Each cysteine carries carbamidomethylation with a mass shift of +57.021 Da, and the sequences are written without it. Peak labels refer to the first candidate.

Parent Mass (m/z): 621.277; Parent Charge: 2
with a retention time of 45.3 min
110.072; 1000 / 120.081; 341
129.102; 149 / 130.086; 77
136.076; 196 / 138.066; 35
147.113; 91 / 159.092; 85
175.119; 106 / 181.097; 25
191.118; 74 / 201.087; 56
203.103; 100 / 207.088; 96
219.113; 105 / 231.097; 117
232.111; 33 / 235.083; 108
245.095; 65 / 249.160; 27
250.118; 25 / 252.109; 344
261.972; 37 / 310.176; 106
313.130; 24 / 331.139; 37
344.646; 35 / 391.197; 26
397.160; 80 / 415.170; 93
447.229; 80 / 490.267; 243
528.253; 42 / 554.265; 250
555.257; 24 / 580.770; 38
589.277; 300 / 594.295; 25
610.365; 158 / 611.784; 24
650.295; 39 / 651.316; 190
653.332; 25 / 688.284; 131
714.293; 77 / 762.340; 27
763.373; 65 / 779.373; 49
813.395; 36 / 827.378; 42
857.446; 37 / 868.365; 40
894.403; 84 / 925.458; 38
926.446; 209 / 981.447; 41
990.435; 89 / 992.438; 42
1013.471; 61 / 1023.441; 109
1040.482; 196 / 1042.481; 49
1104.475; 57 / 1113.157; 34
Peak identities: imm(H) (110.07); y1-18 (129.10); y1-17 (130.09); imm(Y) (136.08); y1 (147.11); b2-17 (235.08); PM(ox) internal (245.10); b2 (252.11); y2 (310.18); b5(2+) (344.65); NYL internal (391.20); b3-18 (397.16); b3 (415.17); y4-64 (490.27); b4 (528.25); y4 (554.27); parent-64(2+) (589.28); y5-64 (650.30); b5 (688.28); y5 (714.29); y6-64 (763.37); y6 (827.38); y7-64 (926.45); y7 (990.44); y8-64 (1040.48); y8 (1104.48)
ID: HNYLCPM(ox)YK 99%
Modifications: oxidation on M7
Theoretical neutral mass: 1240.5369 Da
Cleavages seen: 7 of 8
Protein: Dynein axonemal heavy chain 7 (Dhc36C, A0A6H2EJG3)
Residues: 4010-4018
Order not fixed by the main ion series: P6-M7
Probably co-isolated: FAEDQGFGTNR [z=2] - y1 (175.12); b2 (219.11); y4 (447.23); y5 (594.30); y6 (651.32); y7 (779.37); y8 (894.40); y9 (1023.44)

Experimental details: Derived from Drosophila melanogaster. The sample: strain: w1118; material: sperm from seminal vesicles; time: 7 days old; medium: cornmeal medium. Proteins were digested with trypsin. Which instrument? Q Exactive.